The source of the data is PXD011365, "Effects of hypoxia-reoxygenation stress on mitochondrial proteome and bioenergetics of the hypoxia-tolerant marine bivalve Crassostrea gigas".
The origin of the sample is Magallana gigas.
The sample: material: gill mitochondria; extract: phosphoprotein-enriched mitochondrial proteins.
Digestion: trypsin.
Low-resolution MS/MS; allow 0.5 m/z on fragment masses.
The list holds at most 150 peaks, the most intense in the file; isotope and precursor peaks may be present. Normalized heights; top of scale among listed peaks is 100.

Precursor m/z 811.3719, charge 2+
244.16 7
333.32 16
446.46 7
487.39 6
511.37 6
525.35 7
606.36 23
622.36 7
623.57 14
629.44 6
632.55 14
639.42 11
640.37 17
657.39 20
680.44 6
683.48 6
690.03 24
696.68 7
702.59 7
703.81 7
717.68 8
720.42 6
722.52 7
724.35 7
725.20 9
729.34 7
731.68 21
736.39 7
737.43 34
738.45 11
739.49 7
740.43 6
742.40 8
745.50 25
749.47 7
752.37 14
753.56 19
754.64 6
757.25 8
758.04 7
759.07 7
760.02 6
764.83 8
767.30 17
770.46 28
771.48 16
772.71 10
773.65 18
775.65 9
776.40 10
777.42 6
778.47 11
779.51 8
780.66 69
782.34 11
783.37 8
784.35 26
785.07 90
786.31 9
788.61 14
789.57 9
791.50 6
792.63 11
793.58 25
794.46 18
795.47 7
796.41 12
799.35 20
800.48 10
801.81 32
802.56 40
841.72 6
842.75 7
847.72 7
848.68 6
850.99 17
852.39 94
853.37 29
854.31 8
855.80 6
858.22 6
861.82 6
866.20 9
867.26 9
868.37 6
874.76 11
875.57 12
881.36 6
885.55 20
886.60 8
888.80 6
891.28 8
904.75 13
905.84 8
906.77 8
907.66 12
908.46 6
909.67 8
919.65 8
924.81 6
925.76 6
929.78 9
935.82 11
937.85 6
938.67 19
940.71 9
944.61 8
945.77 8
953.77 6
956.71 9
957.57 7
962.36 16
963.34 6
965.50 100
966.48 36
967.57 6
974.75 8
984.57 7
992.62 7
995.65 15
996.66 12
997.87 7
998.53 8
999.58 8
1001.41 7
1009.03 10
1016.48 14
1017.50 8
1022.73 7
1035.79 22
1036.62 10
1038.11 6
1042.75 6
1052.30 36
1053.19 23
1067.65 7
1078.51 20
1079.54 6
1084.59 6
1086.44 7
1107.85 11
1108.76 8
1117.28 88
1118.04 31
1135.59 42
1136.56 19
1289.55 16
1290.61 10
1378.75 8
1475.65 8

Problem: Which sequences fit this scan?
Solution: GWDQGLLDMC(cam)IGEK (confident)

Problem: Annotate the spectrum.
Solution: 244.16: b2, 333.32: y3, 446.46: y4, 487.39: b4, 606.36: y5, 629.44: a6, 632.55: y11++, 639.42: b6-H2O, 640.37: b6-NH3, 657.39: b6, 690.03: y12++, 720.42: y6-NH3, 737.43: y6, 738.45: y6 iso1, 752.37: b7-H2O, 770.46: b7, 771.48: b7 iso1, 802.56: p-H2O++, 852.39: y7, 853.37: y7 iso1, 885.55: b8, 886.60: b8 iso1, 965.50: y8, 966.48: y8 iso1, 998.53: b9-H2O, 1016.48: b9, 1017.50: b9 iso1, 1078.51: y9, 1079.54: y9 iso1, 1135.59: y10, 1136.56: y10 iso1, 1289.55: b11, 1290.61: b11 iso1, 1378.75: y12, 1475.65: b13

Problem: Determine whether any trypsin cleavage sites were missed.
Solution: There are none.

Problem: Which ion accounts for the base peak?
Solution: Ion y8 is the peak at m/z 965.50: the last 8 residues (LDMCIGEK), charge 1+.